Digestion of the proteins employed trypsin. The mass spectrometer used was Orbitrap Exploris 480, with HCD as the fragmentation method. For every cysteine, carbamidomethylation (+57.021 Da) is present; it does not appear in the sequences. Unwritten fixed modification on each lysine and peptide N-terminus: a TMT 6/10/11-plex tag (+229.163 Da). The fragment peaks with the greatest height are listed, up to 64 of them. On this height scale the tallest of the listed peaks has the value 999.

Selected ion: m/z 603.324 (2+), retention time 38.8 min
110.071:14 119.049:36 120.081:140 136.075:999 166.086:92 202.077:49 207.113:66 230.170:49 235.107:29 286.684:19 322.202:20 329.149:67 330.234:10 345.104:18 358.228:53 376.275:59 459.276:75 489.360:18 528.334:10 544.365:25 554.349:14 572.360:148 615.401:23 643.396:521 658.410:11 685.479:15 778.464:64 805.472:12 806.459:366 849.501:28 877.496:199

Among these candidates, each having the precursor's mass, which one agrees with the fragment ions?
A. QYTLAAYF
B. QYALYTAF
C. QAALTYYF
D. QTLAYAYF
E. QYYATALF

D

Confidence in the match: 99%
Assignments:
imm. F	120.081
imm. Y	136.075
y(1)	166.086
internal AY-CO	207.113
cleaved tag	230.170
internal AY	235.107
y(2)	329.149
a(1)	330.234
b(1)	358.228
b(2)	459.276
a(3)	544.365
b(3)-H2O	554.349
b(3)	572.360
a(4)	615.401
b(4)	643.396
a(5)	778.464
b(5)	806.459
a(6)	849.501
b(6)	877.496